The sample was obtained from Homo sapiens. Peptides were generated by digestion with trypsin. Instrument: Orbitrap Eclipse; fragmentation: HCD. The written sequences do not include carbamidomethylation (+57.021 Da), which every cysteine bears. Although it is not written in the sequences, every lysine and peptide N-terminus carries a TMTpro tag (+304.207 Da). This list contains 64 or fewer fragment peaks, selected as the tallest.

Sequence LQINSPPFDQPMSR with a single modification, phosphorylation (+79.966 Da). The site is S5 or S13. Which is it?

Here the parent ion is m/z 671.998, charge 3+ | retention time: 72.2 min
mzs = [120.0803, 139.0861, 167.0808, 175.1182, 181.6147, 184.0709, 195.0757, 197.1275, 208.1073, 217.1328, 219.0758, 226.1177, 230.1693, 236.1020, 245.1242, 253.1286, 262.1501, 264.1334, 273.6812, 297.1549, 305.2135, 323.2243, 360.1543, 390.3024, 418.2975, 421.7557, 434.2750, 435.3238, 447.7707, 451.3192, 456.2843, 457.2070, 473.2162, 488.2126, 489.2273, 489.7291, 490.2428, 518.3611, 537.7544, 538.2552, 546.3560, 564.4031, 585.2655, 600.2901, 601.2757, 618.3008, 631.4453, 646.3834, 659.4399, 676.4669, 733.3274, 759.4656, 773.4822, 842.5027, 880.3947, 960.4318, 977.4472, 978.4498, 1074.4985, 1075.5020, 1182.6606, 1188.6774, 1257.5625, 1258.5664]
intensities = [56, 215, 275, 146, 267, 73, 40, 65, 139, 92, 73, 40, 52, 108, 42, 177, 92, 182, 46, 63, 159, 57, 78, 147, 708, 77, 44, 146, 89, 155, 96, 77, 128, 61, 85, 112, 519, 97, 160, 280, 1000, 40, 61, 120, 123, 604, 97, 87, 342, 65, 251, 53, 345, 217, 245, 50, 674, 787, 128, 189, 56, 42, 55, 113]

The modification is placed on S5, which gives LQINS[+79.9663]PPFDQPMSR. What is seen for y4 at 490.2428, y5 at 618.3008 and y8 at 977.4472 fits S5 and does not fit S13.

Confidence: almost certain, 99%
Assignments: b2 = 546.3560, y8 M+1 = 978.4498, b1 = 418.2975, y8 = 977.4472, y5 = 618.3008, y4 = 490.2428, b4 = 773.4822, b3 = 659.4399, y6 = 733.3274, y7 = 880.3947, b5-H3PO4 = 842.5027, y9 2+ = 537.7544, whole tag = 305.2135, a1 = 390.3024, y1 = 175.1182, y9 = 1074.4985, y4-NH3 = 473.2162, y5-NH3 = 601.2757, y5-H2O = 600.2901, a3 = 631.4453, a2 = 518.3611, y2 = 262.1501, y8 2+ = 489.2273, internal-PFD = 360.1543, internal-PPFD = 457.2070, internal-PPFDQ = 585.2655, internal-PFDQ = 488.2126, imm. F = 120.0803, y11-H3PO4 = 1257.5625, y2-NH3 = 245.1242, internal-QP = 226.1177